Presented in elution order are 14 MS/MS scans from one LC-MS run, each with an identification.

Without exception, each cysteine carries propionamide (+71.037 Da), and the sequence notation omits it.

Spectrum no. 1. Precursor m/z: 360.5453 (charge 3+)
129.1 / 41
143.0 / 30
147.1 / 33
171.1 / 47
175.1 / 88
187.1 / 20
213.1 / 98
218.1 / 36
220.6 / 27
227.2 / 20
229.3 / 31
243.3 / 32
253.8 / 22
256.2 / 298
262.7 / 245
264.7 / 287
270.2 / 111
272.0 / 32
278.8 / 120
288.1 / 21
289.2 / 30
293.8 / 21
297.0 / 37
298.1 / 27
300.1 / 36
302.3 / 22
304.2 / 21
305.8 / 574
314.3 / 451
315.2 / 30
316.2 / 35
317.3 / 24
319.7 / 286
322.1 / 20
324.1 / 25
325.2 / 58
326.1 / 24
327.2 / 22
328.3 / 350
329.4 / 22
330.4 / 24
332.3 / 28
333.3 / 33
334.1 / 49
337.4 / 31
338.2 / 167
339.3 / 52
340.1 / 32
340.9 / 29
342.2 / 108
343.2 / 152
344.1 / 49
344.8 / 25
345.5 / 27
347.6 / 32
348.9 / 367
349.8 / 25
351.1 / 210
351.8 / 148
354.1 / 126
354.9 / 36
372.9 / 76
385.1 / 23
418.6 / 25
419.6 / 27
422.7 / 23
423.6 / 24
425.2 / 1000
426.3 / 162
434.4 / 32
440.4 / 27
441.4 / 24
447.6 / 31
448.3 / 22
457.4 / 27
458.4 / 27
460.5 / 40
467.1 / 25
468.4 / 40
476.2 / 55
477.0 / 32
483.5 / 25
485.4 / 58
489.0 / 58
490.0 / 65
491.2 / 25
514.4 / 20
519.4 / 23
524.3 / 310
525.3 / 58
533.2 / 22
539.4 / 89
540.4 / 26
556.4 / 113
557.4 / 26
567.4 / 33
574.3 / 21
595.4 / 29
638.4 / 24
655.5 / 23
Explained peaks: y1 (175.1) | y2 (338.2) | y3 (425.2) | y4 (524.3) | y4++ (262.7) | y5 (595.4) | b4 (485.4) | b5 (556.4) | b5++ (278.8) | b6 (655.5) | b6++ (328.3) | b5-NH3 (539.4) | b5-NH3++ or b5-H2O++ (270.2) | y3 isotope (426.3) | y4 isotope (525.3) | b5-NH3 isotope (540.4) | b5 isotope (557.4)
Proposed peptide: KKEVAVSYR
ID confidence: 99%
Alternative assignments: none
PTMs: none
Formula: C48H82N14O14
Bonds covered: 5 of 8
Residues the ladder does not order: K1-V4

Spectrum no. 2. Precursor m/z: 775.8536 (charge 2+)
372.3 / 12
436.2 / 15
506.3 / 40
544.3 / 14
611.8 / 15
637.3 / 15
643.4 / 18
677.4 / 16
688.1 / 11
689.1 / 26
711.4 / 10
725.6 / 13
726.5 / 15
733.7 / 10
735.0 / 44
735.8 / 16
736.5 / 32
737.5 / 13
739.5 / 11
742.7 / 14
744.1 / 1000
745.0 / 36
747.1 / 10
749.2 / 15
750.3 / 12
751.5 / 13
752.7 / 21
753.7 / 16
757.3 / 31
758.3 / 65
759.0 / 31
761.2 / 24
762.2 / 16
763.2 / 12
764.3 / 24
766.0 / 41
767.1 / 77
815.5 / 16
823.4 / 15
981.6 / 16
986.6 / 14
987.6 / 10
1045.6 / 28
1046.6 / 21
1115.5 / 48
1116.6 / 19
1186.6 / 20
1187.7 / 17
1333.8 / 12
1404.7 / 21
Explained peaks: y9 (1045.6) | b4 (506.3) | b6 (736.5) | b9 (1115.5) | b12 (1404.7) | precursor-H2O++ (767.1) | b6 isotope (737.5) | y9 isotope (1046.6) | b9 isotope (1116.6)
Proposed peptide: YRADMVSYEAM(+15.99)AK
ID confidence: 90%
Alternative assignments: none
PTMs: oxidation on M11
Formula: C66H103N17O22S2
Bonds covered: 4 of 12
Residues the ladder does not order: Y1-D4, M5-V6, S7-E9, A10-A12

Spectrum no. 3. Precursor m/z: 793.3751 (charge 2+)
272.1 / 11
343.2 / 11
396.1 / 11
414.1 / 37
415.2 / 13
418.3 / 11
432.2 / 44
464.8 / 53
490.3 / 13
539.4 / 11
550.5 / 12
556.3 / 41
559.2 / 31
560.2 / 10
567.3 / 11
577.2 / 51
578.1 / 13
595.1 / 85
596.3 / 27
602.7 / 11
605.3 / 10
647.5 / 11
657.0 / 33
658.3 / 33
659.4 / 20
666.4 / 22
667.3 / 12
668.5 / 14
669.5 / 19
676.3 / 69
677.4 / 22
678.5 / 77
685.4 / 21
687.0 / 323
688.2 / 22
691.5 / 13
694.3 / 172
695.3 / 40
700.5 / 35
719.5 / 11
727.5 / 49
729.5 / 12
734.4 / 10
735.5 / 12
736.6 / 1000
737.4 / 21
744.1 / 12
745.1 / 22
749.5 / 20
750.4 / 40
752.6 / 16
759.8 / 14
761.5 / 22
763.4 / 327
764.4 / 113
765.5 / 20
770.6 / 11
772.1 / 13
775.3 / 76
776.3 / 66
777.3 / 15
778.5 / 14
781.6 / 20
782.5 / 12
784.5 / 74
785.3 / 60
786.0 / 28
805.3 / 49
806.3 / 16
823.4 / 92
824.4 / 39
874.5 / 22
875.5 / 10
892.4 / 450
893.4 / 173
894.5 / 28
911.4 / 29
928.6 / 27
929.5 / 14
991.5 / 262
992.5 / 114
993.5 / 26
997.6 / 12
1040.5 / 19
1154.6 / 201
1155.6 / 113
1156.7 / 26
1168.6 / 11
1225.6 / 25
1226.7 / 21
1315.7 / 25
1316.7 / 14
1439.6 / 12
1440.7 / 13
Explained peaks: y6 (666.4) | y7 (763.4) | y8 (892.4) | y9 (991.5) | y10 (1154.6) | y11 (1225.6) | y12++ (657.0) | y13++ (700.5) | b5 (432.2) | b6 (595.1) | b7 (694.3) | b8 (823.4) | y8-H2O (874.5) | b5-H2O (414.1) | b6-H2O (577.2) | b7-H2O (676.3) | b8-H2O (805.3) | precursor-H2O++ (784.5) | b5-H2O isotope (415.2) | b6-H2O isotope (578.1) | y6 isotope (667.3) | b7-H2O isotope (677.4) | b7 isotope (695.3) | y7 isotope (764.4) | b8-H2O isotope (806.3) | b8 isotope (824.4) | y8 isotope (893.4) | y9 isotope (992.5) | y10 isotope (1155.6) | y11 isotope (1226.7)
Proposed peptide: DASSAYVEPTM(+15.99)ATVK
ID confidence: 99%
Alternative assignments: none
PTMs: oxidation on M11
Formula: C67H108N16O26S
Bonds covered: 8 of 14
Residues the ladder does not order: D1-A2, T10-K15

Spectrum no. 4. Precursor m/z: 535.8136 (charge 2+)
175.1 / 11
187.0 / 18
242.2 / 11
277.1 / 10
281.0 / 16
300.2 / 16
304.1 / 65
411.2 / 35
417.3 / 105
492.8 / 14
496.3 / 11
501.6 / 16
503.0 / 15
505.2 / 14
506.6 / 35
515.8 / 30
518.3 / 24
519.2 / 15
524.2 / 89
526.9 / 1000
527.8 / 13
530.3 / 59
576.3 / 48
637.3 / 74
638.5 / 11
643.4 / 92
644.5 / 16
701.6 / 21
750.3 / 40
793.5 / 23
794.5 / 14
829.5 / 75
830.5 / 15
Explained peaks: y2 (304.1) | y3 (417.3) | y4 (530.3) | y5 (643.4) | y7 (829.5) | b4-NH3 (411.2) | b5-NH3 (524.2) | b6-NH3 (637.3) | b7-NH3 (750.3) | precursor-H2O++ (526.9) | b6-NH3 isotope (638.5) | y5 isotope (644.5) | y7 isotope (830.5)
Proposed peptide: QLGELLIER
ID confidence: 99%
Alternative assignments: none
PTMs: none
Formula: C47H83N13O15
Bonds covered: 5 of 8
Residues the ladder does not order: Q1-L2, G3-E4, E8-R9

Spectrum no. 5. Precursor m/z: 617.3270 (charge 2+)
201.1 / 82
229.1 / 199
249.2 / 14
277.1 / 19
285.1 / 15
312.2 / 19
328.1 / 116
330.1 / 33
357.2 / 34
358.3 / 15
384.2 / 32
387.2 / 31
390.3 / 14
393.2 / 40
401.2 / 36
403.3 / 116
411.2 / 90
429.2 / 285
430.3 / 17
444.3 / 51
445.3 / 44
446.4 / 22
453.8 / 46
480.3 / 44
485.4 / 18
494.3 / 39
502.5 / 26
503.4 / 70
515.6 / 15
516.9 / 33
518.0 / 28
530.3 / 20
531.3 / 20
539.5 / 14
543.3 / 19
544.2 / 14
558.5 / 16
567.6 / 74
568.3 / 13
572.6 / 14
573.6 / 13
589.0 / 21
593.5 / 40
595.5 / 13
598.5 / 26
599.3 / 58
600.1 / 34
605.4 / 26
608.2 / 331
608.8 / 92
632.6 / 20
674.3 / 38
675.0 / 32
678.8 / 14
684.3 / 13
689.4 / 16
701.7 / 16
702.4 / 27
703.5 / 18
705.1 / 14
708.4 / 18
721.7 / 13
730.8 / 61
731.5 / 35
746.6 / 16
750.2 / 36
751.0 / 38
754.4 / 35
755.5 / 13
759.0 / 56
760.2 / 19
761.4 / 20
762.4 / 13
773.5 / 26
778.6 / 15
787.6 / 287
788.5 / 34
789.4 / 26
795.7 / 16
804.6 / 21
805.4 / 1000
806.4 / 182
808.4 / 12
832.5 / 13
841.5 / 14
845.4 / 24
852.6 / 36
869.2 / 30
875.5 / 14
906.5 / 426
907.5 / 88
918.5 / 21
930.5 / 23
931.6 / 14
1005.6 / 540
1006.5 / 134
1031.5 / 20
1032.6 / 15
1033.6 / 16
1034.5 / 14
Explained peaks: y3 (393.2) | y4 (480.3) | y5 (593.5) | y7 (805.4) | y7++ (403.3) | y8 (906.5) | y8++ (453.8) | y9 (1005.6) | y9++ (503.4) | b2 (229.1) | b3 (328.1) | b4 (429.2) | b7 (754.4) | b4-H2O (411.2) | a2 (201.1) | a4 (401.2) | precursor-H2O++ (608.2) | b4 isotope (430.3) | b7 isotope (755.5) | y7 isotope (806.4) | y8 isotope (907.5) | y9 isotope (1006.5)
Proposed peptide: VEVTPDLSFAR
ID confidence: 99%
Alternative assignments: none
PTMs: none
Formula: C55H88N14O18
Bonds covered: 6 of 10
Residues the ladder does not order: V1-E2, P5-D6, F9-R11

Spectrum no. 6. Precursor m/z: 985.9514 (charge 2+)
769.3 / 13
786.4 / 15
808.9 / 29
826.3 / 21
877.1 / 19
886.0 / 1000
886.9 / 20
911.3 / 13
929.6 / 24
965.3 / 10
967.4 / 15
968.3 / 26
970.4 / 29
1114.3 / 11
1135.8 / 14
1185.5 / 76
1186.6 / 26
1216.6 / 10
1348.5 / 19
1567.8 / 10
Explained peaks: y7 (826.3) | y14++ (808.9) | y16++ (886.0) | y17++ (929.6) | b8 (786.4)
Proposed peptide: LSPGPGNYPVYGCFEDGK
ID confidence: 90%
Alternative assignments: none
PTMs: only the fixed ones
Formula: C89H127N21O28S
Bonds covered: 5 of 17
Residues the ladder does not order: P3-G4, P5-Y8, P9-Y11, G12-K18

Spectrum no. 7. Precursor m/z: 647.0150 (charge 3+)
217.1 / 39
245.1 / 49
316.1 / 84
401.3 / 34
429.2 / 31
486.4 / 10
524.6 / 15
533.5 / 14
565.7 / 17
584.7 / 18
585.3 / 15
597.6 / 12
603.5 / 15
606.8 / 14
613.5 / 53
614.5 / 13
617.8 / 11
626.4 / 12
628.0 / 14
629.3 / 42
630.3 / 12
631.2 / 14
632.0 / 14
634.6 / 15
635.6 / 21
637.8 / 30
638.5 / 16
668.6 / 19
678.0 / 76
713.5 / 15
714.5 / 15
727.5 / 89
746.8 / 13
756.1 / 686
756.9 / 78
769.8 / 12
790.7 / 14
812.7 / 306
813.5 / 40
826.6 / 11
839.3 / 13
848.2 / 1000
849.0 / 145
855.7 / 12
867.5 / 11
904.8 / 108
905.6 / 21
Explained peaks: y13++ (613.5) | y14++ (678.0) | y15++ (727.5) | y16++ (756.1) | y17++ (812.7) | y18++ (848.2) | y19++ (904.8) | b2 (245.1) | b3 (316.1) | b4 (429.2) | a2 (217.1) | a4 (401.3)
Proposed peptide: MLAIGVEGGVADIGLHASTK
ID confidence: 99%
Alternative assignments: none
PTMs: none
Formula: C84H143N23O27S
Bonds covered: 7 of 19
Residues the ladder does not order: G8-K20

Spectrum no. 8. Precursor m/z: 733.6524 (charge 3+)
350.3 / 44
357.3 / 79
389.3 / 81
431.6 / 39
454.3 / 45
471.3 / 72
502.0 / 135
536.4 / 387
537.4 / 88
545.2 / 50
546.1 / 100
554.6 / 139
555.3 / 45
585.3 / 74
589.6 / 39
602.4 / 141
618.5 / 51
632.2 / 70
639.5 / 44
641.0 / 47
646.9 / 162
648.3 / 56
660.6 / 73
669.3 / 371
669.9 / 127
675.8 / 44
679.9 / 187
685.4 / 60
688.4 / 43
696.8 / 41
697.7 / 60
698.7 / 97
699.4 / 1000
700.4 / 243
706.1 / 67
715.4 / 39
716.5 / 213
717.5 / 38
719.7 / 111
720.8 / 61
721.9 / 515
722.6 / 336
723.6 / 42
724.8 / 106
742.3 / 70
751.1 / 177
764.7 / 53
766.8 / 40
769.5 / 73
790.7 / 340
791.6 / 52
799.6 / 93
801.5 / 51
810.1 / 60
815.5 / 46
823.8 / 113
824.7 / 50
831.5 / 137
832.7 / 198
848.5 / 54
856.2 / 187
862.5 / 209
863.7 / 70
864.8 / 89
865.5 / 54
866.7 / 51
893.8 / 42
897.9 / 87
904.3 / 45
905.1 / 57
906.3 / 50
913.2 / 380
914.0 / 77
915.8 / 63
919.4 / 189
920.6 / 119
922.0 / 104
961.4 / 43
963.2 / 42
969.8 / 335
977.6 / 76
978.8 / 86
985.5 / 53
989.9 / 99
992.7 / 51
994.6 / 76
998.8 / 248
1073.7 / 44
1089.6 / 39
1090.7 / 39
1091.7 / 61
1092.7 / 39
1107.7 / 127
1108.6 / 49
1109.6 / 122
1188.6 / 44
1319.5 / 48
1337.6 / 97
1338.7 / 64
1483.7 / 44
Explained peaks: y4 (389.3) | y5 (536.4) | y6 (699.4) | y7 (862.5) | y8 (919.4) | y10 (1090.7) | y10++ (546.1) | y13 (1483.7) | y14++ (799.6) | y15++ (864.8) | y16++ (922.0) | y17++ (978.8) | b4 (357.3) | b5 (471.3) | b6 (602.4) | b7 (716.5) | b8 (831.5) | b9 (994.6) | b10 (1109.6) | b10++ (555.3) | b13 (1337.6) | b13++ (669.3) | b14++ (751.1) | b15++ (832.7) | b18++ (998.8) | y11-NH3 (1188.6) | y16-H2O++ (913.2) | b5-NH3 (454.3) | b6-NH3 (585.3) | y5 isotope (537.4) | y6 isotope (700.4) | b7 isotope (717.5) | y7 isotope (863.7) | b13 isotope (1338.7)
Proposed peptide: SGVLNMNDYDGNGYYFNAGK
ID confidence: 99%
Alternative assignments: none
PTMs: none
Formula: C96H135N25O33S
Bonds covered: 14 of 19
Residues the ladder does not order: S1-V3, G11-N12, N17-A18, G19-K20

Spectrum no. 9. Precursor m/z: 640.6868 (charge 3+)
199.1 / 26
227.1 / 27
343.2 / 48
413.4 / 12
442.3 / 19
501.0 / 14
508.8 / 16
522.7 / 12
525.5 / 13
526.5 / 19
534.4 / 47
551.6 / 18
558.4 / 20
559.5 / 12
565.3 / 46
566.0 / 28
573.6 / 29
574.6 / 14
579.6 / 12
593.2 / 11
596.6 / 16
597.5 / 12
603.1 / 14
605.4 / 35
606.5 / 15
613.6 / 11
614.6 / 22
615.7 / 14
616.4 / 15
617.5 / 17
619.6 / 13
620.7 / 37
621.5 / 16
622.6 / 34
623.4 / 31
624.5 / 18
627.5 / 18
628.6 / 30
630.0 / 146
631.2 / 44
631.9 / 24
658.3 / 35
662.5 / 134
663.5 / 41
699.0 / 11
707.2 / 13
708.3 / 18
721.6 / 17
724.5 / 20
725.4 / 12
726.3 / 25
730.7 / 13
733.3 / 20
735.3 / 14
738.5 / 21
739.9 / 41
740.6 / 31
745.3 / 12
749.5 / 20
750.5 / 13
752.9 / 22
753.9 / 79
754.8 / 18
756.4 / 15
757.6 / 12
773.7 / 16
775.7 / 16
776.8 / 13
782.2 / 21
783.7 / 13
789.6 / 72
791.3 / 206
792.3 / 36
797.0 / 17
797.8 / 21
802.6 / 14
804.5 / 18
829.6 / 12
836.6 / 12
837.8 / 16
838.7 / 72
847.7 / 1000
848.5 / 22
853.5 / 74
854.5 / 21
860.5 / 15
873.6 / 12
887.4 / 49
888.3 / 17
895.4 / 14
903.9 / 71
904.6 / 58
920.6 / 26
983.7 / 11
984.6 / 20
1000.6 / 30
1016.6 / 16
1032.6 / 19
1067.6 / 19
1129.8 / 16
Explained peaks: y3 (343.2) | y5 (605.4) | y6 (662.5) | y8 (920.6) | y9++ (534.4) | y14++ (847.7) | y15++ (903.9) | b2 (227.1) | b7 (853.5) | b8 (1000.6) | b10++ (630.0) | b11++ (658.3) | b12++ (739.9) | b13++ (789.6) | b15++ (887.4) | a2 (199.1) | y7 or y13++ (791.3) | y5 isotope (606.5) | y6 isotope (663.5) | b7 isotope (854.5)
Proposed peptide: ILIDRLEFEEGYVPVK
ID confidence: 99%
Alternative assignments: none
PTMs: none
Formula: C90H142N20O26
Bonds covered: 9 of 15
Residues the ladder does not order: I3-E7, P14-V15

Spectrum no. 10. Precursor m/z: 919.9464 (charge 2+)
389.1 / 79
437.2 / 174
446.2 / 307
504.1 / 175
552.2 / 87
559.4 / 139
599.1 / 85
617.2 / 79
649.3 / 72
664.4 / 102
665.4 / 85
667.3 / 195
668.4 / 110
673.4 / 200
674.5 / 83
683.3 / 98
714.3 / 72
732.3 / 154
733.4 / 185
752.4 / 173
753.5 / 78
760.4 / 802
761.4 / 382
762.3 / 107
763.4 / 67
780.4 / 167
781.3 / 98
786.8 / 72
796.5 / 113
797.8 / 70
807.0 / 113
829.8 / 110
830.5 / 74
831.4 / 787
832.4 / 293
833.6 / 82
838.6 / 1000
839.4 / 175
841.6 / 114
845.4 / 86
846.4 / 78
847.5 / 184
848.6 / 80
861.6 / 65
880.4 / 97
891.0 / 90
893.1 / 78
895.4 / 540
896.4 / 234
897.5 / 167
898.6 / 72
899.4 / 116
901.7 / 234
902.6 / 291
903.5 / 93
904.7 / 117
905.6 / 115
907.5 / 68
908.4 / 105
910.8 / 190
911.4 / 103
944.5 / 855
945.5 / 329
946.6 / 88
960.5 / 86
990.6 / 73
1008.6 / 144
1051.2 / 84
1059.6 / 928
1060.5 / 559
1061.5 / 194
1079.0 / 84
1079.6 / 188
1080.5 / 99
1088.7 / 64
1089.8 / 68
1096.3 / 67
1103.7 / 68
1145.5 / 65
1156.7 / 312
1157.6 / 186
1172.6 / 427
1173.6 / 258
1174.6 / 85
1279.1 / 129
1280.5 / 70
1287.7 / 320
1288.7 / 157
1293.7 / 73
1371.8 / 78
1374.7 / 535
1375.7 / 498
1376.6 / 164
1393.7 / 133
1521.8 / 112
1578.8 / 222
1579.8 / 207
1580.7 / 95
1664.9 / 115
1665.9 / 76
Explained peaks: y3 (389.1) | y4 (446.2) | y5 (559.4) | y6 (673.4) | y7 (760.4) | y8 (831.4) | y9 (944.5) | y10 (1059.6) | y11 (1172.6) | y12 (1287.7) | y13 (1374.7) | y14 (1521.8) | y15 (1578.8) | y16++ (838.6) | b5 (552.2) | b6 (667.3) | b7 (780.4) | b8 (895.4) | b9 (1008.6) | b10 (1079.6) | b12 (1280.5) | b13 (1393.7) | b16 (1664.9) | b6-H2O (649.3) | b9-H2O (990.6) | a4 (437.2) | a7 or y14-H2O++ (752.4) | b6 isotope (668.4) | y6 isotope (674.5) | y7 isotope (761.4) | b7 isotope (781.3) | y8 isotope (832.4) | b8 isotope (896.4) | y9 isotope (945.5) | y10 isotope (1060.5) | b10 isotope (1080.5) | y11 isotope (1173.6) | y12 isotope (1288.7) | y13 isotope (1375.7) | y15 isotope (1579.8) | b16 isotope (1665.9)
Proposed peptide: YPGFSDIDLASNIGVDR
ID confidence: 99%
Alternative assignments: none
PTMs: none
Formula: C81H123N21O28
Bonds covered: 15 of 16
Residues the ladder does not order: V15-D16

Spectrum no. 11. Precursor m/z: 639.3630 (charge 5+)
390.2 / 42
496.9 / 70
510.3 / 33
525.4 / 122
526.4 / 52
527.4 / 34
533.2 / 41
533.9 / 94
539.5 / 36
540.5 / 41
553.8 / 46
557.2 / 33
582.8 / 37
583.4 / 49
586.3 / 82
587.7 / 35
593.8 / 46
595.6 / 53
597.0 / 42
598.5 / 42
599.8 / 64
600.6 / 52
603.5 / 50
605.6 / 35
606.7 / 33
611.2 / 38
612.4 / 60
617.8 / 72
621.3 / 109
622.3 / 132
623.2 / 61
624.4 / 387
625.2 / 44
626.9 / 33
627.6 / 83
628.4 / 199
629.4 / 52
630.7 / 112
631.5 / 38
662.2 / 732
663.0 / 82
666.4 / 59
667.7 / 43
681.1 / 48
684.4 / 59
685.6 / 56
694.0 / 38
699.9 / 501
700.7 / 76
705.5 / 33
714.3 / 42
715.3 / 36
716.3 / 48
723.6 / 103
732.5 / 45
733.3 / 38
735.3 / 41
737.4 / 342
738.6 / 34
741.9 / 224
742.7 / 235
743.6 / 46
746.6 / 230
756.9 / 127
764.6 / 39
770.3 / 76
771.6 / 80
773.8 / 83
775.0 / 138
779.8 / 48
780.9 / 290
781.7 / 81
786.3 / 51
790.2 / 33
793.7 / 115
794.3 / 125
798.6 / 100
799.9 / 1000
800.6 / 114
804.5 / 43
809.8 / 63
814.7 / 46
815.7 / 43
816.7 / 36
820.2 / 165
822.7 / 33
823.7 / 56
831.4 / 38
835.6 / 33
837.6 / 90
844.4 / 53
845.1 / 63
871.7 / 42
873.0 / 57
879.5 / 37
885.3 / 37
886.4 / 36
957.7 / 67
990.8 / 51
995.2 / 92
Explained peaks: y5 (598.5) | y13++ (742.7) | y16+++ (586.3) | y17+++ (624.4) | y18+++ (662.2) | y19+++ (699.9) | b6 (583.4) | b7 (684.4) | b17++ (798.6) | y23+++ or y14++ (799.9)
Proposed peptide: VLELAGTIGDGALINASNPKDFDVAIPIIKK
ID confidence: 90%
Alternative assignments: none
PTMs: none
Formula: C145H242N36O44
Bonds covered: 9 of 30
Residues the ladder does not order: V1-G6, I8-A12, A16-S17, P19-I26, P27-K31

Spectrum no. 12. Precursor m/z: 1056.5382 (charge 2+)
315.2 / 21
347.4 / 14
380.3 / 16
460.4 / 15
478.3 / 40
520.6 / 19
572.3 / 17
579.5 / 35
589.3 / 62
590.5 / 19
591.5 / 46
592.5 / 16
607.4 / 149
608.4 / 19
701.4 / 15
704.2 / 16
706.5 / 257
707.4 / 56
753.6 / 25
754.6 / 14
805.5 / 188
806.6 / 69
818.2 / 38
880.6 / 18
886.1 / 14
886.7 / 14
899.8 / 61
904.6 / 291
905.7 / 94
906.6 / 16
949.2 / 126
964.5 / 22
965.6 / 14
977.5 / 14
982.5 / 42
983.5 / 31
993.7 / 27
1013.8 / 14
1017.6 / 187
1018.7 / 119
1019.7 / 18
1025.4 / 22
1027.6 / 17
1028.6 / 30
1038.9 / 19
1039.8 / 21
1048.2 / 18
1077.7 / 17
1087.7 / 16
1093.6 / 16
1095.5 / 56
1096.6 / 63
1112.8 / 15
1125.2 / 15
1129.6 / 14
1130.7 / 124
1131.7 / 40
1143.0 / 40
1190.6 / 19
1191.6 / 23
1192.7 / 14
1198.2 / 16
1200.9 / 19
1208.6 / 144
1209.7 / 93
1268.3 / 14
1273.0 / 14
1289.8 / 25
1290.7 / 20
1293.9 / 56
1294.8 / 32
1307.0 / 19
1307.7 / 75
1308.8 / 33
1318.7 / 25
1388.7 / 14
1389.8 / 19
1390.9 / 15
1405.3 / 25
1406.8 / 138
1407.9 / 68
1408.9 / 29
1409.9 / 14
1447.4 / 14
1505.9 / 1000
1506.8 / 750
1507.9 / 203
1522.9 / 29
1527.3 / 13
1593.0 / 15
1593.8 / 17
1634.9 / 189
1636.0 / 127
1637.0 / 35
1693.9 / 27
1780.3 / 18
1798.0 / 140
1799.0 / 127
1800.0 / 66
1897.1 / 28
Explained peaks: y5 (591.5) | y6 (706.5) | y7 (805.5) | y8 (904.6) | y9 (1017.6) | y10 (1130.7) | y11 (1293.9) | y13 (1505.9) | y13++ (753.6) | y14 (1634.9) | y14++ (818.2) | y15 (1798.0) | y16 (1897.1) | y16++ (949.2) | b3 (315.2) | b4 (478.3) | b5 (607.4) | b8 (982.5) | b9 (1095.5) | b10 (1208.6) | b11 (1307.7) | b12 (1406.8) | b15 (1693.9) | b5-H2O (589.3) | b8-H2O (964.5) | b10-NH3 (1191.6) | b11-H2O (1289.8) | b5-H2O isotope (590.5) | y5 isotope (592.5) | b5 isotope (608.4) | y6 isotope (707.4) | y7 isotope (806.6) | y8 isotope (905.7) | b8-H2O isotope (965.6) | b8 isotope (983.5) | y9 isotope (1018.7) | y10 isotope (1131.7) | b10-NH3 isotope (1192.7) | b10 isotope (1209.7) | y11 isotope (1294.8) | b11 isotope (1308.8) | b12 isotope (1407.9) | y13 isotope (1506.8) | y14 isotope (1636.0) | y15 isotope (1799.0)
Proposed peptide: SQVYEPDYLIVVDATLMR
ID confidence: 99%
Alternative assignments: none
PTMs: none
Formula: C95H150N22O30S
Bonds covered: 12 of 17
Residues the ladder does not order: S1-Q2, P6-D7, A14-T15, L16-R18

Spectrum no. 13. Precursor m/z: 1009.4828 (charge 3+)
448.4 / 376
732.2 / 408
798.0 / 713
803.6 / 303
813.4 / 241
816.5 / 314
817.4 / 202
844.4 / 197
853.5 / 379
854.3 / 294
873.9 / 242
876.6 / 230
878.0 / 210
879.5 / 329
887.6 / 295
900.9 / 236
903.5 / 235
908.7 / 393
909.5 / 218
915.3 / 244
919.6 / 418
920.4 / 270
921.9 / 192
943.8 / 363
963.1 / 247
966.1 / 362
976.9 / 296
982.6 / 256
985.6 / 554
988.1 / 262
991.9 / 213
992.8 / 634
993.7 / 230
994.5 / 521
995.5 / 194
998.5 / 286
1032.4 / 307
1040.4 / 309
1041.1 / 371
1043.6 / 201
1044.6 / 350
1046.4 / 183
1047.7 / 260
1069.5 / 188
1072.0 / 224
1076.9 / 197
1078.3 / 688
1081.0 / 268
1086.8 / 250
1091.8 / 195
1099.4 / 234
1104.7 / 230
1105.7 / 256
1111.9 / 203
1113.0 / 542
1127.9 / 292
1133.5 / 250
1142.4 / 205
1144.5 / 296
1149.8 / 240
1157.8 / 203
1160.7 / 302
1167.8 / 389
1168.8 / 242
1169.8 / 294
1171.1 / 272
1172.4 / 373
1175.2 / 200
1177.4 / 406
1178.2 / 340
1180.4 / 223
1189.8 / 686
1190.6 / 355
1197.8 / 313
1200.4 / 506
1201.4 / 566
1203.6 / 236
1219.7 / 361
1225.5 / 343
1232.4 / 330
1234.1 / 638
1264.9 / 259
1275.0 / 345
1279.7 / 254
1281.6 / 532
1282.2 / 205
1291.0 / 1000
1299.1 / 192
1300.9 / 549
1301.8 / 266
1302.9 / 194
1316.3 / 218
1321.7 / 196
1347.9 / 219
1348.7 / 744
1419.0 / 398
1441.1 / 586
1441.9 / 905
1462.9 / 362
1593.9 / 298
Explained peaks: y3 (448.4) | y6 (803.6) | y10 (1189.8) | b13 (1462.9) | b13++ (732.2) | b14 (1593.9) | b16++ (919.6) | b17++ (976.9) | b18++ (1040.4) | b20++ (1113.0) | b21++ (1177.4) | b24++ (1347.9) | b25++ (1441.1) | y10 isotope (1190.6)
Proposed peptide: TFANLQENPNAVYMIMNQGSEILDWK
ID confidence: 90%
Alternative assignments: none
PTMs: none
Formula: C134H204N34O42S2
Bonds covered: 10 of 25
Residues the ladder does not order: T1-Y13, I15-M16, G19-S20

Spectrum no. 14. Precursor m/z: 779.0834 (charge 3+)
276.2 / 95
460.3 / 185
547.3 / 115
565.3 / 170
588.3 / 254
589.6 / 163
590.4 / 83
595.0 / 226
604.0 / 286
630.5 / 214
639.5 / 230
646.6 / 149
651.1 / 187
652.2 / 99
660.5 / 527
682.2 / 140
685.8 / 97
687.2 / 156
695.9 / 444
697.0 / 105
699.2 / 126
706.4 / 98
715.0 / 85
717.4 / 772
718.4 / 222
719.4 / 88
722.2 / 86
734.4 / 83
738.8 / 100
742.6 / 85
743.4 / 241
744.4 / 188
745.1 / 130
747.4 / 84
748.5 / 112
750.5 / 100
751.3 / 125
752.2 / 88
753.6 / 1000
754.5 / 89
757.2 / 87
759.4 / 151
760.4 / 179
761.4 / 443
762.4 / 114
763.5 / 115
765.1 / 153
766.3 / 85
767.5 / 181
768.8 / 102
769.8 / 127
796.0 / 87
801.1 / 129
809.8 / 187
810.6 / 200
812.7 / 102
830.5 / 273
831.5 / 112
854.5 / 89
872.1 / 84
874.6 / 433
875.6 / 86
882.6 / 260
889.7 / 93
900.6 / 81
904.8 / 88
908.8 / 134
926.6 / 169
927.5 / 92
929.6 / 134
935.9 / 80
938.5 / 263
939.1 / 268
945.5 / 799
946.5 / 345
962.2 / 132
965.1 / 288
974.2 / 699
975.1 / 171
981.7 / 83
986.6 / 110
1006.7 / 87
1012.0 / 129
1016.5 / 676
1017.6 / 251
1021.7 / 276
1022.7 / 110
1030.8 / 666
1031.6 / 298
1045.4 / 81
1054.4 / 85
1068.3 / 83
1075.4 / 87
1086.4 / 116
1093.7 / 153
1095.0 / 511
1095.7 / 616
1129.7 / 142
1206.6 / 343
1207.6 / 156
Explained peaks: y2 (276.2) | y4 (460.3) | y5 (588.3) | y6 (717.4) | y7 (830.5) | y8 (945.5) | y9 (1016.5) | y10++ (565.3) | y16++ (926.6) | y19++ (1068.3) | b7 (750.5) | b10++ (547.3) | b11 (1206.6) | b11++ (604.0) | b12++ (660.5) | b13++ (695.9) | b14++ (753.6) | b16++ (874.6) | b17++ (938.5) | b18++ (974.2) | b19++ (1030.8) | b20++ (1095.0) | y6 isotope (718.4) | y7 isotope (831.5) | y8 isotope (946.5) | y9 isotope (1017.6) | b11 isotope (1207.6)
Proposed peptide: LSIGIEHIDDILADIEQALEK
ID confidence: 99%
Alternative assignments: none
PTMs: none
Formula: C103H171N25O36
Bonds covered: 14 of 20
Residues the ladder does not order: L1-S2, I3-I5, E6-H7, I8-D10

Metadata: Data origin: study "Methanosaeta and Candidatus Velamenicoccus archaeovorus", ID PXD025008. Recorded for this sample: run type: fraction series; organism: Methanosaeta and Candidatus Velamenicoccus archaeovorus (enrichment culture); material: cells; medium: methanogenic medium with limonene as carbon source; fraction: gel slice 10. Protein cleavage by trypsin. MS2 spectra: CID, acquired on LTQ Orbitrap Velos. MS2 resolution: low (0.5 m/z tolerance).